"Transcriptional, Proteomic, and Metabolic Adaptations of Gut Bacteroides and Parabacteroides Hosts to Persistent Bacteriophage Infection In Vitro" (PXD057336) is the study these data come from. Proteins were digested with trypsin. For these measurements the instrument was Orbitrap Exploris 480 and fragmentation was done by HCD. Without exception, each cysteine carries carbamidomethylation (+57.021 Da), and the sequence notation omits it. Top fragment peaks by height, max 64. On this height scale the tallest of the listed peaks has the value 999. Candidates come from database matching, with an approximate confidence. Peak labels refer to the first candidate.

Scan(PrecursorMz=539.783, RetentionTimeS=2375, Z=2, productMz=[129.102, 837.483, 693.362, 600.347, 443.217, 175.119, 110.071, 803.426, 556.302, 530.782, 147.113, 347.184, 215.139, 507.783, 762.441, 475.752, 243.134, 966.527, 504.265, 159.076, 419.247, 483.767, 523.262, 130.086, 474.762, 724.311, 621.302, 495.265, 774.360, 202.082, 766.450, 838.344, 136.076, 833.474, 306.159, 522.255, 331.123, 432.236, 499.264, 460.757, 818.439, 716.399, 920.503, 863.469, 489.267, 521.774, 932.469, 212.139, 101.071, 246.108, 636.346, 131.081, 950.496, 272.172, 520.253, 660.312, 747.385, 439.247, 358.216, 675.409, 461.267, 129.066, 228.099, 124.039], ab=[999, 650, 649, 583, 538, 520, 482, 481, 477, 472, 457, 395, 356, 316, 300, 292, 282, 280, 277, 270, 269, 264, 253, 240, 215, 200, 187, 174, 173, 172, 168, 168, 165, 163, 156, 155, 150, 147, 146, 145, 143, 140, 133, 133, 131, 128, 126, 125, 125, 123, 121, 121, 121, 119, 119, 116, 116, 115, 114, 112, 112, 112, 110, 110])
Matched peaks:
m/z 101.071: a2
m/z 110.071: imm H
m/z 129.066: b2
m/z 175.119: y1
m/z 202.082: internal GSG
m/z 306.159: y2
m/z 347.184: y5^2+
m/z 432.236: y7^2+
m/z 443.217: y3
m/z 475.752: y8^2+
m/z 495.265: a6
m/z 504.265: y9^2+
m/z 523.262: b6
m/z 530.782: parent-H2O^2+
m/z 556.302: y4
m/z 636.346: b7
m/z 693.362: y5
m/z 863.469: y7
m/z 950.496: y8
Peptide candidates:
1. AGSGLHIHMR: 0.99
Modifications: none | Elemental formula: C45H75N17O12S | Monoisotopic mass: 1077.5502 Da | Bond coverage: 8 of 9 | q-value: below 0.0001 | Observed mass: 1077.551 Da | Order not fixed by the main ion series: G4-L5